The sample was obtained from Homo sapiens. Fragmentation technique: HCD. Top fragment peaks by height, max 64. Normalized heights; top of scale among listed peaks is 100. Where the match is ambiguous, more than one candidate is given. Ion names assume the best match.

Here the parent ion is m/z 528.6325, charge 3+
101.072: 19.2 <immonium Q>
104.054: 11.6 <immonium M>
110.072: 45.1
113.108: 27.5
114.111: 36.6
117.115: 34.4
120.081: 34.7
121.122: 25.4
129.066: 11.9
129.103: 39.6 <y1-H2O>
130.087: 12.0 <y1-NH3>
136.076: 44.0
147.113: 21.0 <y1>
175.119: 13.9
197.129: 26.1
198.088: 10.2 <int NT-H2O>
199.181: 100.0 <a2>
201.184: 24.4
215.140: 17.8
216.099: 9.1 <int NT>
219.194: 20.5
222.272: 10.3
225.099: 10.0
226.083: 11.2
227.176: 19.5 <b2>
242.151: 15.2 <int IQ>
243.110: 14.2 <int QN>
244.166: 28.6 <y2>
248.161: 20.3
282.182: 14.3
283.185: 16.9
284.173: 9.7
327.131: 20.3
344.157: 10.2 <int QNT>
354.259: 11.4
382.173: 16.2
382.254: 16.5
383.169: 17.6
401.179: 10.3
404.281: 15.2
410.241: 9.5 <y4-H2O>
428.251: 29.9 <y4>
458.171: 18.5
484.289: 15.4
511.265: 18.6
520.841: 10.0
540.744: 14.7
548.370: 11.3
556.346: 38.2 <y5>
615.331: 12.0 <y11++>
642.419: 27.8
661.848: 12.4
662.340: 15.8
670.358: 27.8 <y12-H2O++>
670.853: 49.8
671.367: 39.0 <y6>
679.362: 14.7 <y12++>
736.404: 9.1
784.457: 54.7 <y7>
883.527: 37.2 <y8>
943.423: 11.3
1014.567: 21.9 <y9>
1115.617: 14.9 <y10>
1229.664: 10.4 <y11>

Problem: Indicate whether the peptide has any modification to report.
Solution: The answer is no.

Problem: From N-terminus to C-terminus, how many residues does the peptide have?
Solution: Its length is 14 residues.

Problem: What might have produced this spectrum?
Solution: IIQNTMVLDKPSPK
ID confidence: high, 99%
Other possibilities: none close

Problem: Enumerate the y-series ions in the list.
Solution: y1, y2, y4, y5, y6, y7, y8, y9, y10, y11 and y12.

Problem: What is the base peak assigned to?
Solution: mz=199.181; ion=a2; description=the first 2 residues (II), charge 1+, minus CO

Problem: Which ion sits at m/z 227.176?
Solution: The peak at m/z 227.176 is b2: the first 2 residues (II), charge 1+.

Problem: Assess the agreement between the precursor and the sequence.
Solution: The computed m/z is 528.6324; the error is therefore +0.3 ppm.